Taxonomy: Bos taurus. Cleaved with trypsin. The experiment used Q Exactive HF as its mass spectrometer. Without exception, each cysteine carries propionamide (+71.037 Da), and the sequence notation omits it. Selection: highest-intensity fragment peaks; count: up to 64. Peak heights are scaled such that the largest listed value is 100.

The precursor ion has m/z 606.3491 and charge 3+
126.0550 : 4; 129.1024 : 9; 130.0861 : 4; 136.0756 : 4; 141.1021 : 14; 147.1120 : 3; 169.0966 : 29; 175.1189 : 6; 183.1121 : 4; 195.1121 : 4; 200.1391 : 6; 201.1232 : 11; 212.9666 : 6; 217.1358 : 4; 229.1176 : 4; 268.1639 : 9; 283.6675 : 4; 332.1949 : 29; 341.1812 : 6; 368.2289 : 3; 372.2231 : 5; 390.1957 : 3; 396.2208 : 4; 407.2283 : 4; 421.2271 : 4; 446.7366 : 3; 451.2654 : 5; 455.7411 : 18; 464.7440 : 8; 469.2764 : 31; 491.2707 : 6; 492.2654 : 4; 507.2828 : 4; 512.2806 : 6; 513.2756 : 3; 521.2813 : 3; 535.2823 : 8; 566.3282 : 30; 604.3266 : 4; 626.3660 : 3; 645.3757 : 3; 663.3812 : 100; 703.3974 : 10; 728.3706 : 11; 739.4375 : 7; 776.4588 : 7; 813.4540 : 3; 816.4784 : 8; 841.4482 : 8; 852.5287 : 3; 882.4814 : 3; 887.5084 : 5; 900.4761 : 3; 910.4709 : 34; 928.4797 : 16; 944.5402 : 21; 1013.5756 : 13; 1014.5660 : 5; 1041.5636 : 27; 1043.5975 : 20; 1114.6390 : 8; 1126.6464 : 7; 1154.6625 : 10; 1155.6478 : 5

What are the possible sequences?
ARPTSTGGLSLLPPPPGAK
Est. probability: 99%

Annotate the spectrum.
129.1024 [y1-H2O], 130.0861 [y1-NH3], 147.1120 [y1], 195.1121 [PP internal], 200.1391 [y2-H2O], 201.1232 [y2-NH3], 283.6675 [y6++], 332.1949 [y7++], 372.2231 [y4], 421.2271 [b9++], 455.7411 [b10-H2O++], 464.7440 [b10++], 469.2764 [y5], 512.2806 [b11-H2O++], 513.2756 [b5], 521.2813 [b11++], 566.3282 [y6], 663.3812 [y7], 728.3706 [b8], 776.4588 [y8], 813.4540 [a9], 841.4482 [b9], 910.4709 [b10-H2O], 928.4797 [b10], 1013.5756 [a11], 1041.5636 [b11], 1126.6464 [a12], 1154.6625 [b12]

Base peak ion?
m/z 663.3812 is labelled y7, which refers to the last 7 residues (PPPPGAK), charge 1+.

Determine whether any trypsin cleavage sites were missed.
Zero missed sites.

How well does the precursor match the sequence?
With a calculated m/z of 606.3475, the error comes to +2.6 ppm.

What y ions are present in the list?
y1, y4, y5, y6, y7 and y8.